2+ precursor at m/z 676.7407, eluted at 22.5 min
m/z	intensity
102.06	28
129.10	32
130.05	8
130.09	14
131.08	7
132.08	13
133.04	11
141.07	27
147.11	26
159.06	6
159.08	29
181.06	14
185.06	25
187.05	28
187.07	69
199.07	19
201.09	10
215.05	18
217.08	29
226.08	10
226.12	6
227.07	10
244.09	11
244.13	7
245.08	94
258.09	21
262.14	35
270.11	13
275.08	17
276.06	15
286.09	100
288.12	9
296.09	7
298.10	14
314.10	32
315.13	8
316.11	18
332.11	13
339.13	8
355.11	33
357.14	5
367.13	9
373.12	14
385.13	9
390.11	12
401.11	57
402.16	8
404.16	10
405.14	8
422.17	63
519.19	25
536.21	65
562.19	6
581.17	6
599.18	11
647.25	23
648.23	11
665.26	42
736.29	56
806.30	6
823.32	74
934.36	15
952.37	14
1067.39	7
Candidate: C[+39.9949]AADESAENC[+57.0215]DK (75%)
Neutral mass: 1351.467 Da
Assignments:
102.06	28	immonium E
129.10	32	y1-18
130.05	8	?
130.09	14	y1-17
131.08	7	int. SA-28
132.08	13	?
133.04	11	immonium C(cam)
141.07	27	int. SA-18
147.11	26	y1
159.06	6	?
159.08	29	int. SA
181.06	14	?
185.06	25	?
187.05	28	a2
187.07	69	int. AD
199.07	19	int. ES-18
201.09	10	int. AE
215.05	18	b2
217.08	29	int. ES
226.08	10	int. EN-18
226.12	6	?
227.07	10	int. DE-18
244.09	11	int. EN
244.13	7	y2-18
245.08	94	int. DE
258.09	21	a3
262.14	35	y2
270.11	13	int. ESA-18
275.08	17	int. NC[+57.0215]
276.06	15	int. C[+57.0215]D
286.09	100	b3
288.12	9	int. ESA
296.09	7	?
298.10	14	int. ADE-18
314.10	32	int. DES-18
315.13	8	int. AEN
316.11	18	int. ADE
332.11	13	int. DES
339.13	8	?
355.11	33	?
357.14	5	?
367.13	9	?
373.12	14	a4
385.13	9	?
390.11	12	int. NC[+57.0215]D
401.11	57	b4
402.16	8	int. SAEN
404.16	10	y3-18
405.14	8	y3-17
422.17	63	y3
519.19	25	y4-17
536.21	65	y4
562.19	6	?
581.17	6	?
599.18	11	b6-18
647.25	23	y5-18
648.23	11	y5-17
665.26	42	y5
736.29	56	y6
806.30	6	y7-17
823.32	74	y7
934.36	15	y8-18
952.37	14	y8
1067.39	7	y9

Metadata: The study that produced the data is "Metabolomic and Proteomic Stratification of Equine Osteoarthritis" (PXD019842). The sample comes from Equus caballus. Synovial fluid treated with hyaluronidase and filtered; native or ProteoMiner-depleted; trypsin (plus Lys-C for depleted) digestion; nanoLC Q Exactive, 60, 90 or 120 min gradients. Experimental condition: material: synovial fluid; extract: native (no depletion). Cleaved with trypsin. Measurements were performed with Q Exactive as the instrument.